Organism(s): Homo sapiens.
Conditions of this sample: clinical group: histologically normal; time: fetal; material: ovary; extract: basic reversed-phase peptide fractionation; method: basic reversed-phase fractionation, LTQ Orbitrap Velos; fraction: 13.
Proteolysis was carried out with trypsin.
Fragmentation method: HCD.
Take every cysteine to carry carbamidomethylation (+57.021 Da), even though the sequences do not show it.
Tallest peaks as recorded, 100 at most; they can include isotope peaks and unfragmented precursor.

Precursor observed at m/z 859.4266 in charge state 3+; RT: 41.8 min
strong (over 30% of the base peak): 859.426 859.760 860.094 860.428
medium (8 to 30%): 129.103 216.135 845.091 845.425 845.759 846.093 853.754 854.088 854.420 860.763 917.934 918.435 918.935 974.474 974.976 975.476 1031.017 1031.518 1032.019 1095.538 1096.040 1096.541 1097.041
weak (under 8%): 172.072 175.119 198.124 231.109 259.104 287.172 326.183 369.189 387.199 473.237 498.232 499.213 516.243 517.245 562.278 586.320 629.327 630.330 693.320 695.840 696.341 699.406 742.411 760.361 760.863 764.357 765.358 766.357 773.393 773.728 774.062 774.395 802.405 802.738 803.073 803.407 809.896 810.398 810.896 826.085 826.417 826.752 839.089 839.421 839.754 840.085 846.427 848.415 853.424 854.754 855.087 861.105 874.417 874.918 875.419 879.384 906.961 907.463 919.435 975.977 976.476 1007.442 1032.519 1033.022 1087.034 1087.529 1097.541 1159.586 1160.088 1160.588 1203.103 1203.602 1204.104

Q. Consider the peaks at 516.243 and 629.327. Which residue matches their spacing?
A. Observed 113.084, residue mass 113.084, matched to leucine or isoleucine (L/I).

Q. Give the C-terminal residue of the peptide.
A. It is arginine (R).

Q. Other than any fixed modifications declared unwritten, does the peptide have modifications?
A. Yes. To report: carbamylation on the N-terminus.

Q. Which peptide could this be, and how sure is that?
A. [Carbamyl]-GASKEILSEVERNLQDAMQVCR, 0.99

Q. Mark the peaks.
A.
172.07  b2+
175.12  y1+
198.12  internal SK-H2O
216.14  internal SK
231.11  a3+
259.10  b3+
287.17  internal ASK
369.19  b4-H2O+
387.20  b4+
498.23  b5-H2O+
499.21  b5-NH3+
516.24  b5+
517.25  b5+ M+1
562.28  y4+
629.33  b6+
630.33  b6+ M+1
693.32  y5+
695.84  y11++
696.34  y11++ M+1
742.41  b7+
760.36  y12++
760.86  y12++ M+1
764.36  y6+
765.36  y6+ M+1
766.36  y6+ M+2
773.39  y19+++
773.73  y19+++ M+1
774.06  y19+++ M+2
774.40  y19+++ M+3
802.41  y20+++
802.74  y20+++ M+1
803.07  y20+++ M+2
803.41  y20+++ M+3
809.90  y13++
810.40  y13++ M+1
810.90  y13++ M+2
826.09  y21+++
826.42  y21+++ M+1
826.75  y21+++ M+2
853.42  p-H2O+++
853.75  p-NH3+++
854.09  p-NH3+++ M+1
854.42  p-NH3+++ M+2
854.75  p-NH3+++ M+3
859.43  p+++
859.76  p+++ M+1
860.09  p+++ M+2
860.43  p+++ M+3
874.42  y14++
874.92  y14++ M+1
875.42  y14++ M+2
879.38  y7+
906.96  b16++
907.46  b16++ M+1
917.93  y15++
918.44  y15++ M+1
918.94  y15++ M+2
919.44  y15++ M+3
974.47  y16++
974.98  y16++ M+1
975.48  y16++ M+2
975.98  y16++ M+3
1007.44  y8+
1031.02  y17++
1031.52  y17++ M+1
1032.02  y17++ M+2
1032.52  y17++ M+3
1087.03  y18-NH3++
1087.53  y18-NH3++ M+1
1095.54  y18++
1096.04  y18++ M+1
1096.54  y18++ M+2
1097.04  y18++ M+3
1159.59  y19++
1160.09  y19++ M+1
1160.59  y19++ M+2
1203.10  y20++
1203.60  y20++ M+1
1204.10  y20++ M+2